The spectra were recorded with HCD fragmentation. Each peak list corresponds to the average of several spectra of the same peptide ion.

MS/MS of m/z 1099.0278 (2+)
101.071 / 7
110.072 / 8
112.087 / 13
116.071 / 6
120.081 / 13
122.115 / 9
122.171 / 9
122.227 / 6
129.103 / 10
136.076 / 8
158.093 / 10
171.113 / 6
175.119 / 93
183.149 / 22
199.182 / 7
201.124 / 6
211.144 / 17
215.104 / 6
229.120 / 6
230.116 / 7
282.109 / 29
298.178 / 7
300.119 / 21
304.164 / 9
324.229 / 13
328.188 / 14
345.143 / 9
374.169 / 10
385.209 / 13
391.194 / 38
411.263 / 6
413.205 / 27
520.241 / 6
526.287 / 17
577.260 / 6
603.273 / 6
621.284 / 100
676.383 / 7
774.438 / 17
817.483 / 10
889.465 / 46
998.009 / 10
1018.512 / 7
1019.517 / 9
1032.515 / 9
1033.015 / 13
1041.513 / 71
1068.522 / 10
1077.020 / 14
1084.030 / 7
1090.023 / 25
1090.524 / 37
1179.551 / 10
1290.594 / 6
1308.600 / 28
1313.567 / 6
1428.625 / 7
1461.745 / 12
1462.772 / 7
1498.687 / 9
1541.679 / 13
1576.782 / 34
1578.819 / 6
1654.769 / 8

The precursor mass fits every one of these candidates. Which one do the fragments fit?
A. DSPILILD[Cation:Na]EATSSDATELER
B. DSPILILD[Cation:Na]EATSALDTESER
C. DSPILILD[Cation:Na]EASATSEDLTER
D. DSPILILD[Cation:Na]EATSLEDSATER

B
Matches among the b and y ions: 11 for A, 16 for B, 11 for C and 11 for D.

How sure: confident
Fragment ions:
- 112.087: imm. R-NH3
- 158.093: y1-NH3
- 175.119: y1
- 183.149: int PI-CO
- 201.124: int LD-CO
- 211.144: int PI
- 229.120: int LD
- 282.109: b3-H2O
- 298.178: int SPI
- 300.119: b3
- 304.164: y2
- 324.229: int PIL
- 374.169: y3-NH3
- 385.209: a4
- 391.194: y3
- 411.263: int SPIL
- 413.205: b4
- 520.241: y4
- 526.287: b5
- 603.273: y5-H2O
- 621.284: y5
- 889.465: b8
- 998.009: y18++
- 1018.512: b9
- 1019.517: b9 isotope
- 1032.515: y19-H2O++
- 1033.015: y19-NH3++
- 1041.513: y19++
- 1090.023: precursor-H2O++
- 1090.524: precursor-NH3++
- 1179.551: y11
- 1290.594: y12-H2O
- 1308.600: y12
- 1461.745: b14
- 1462.772: b14 isotope
- 1541.679: y14-NH3
- 1576.782: b15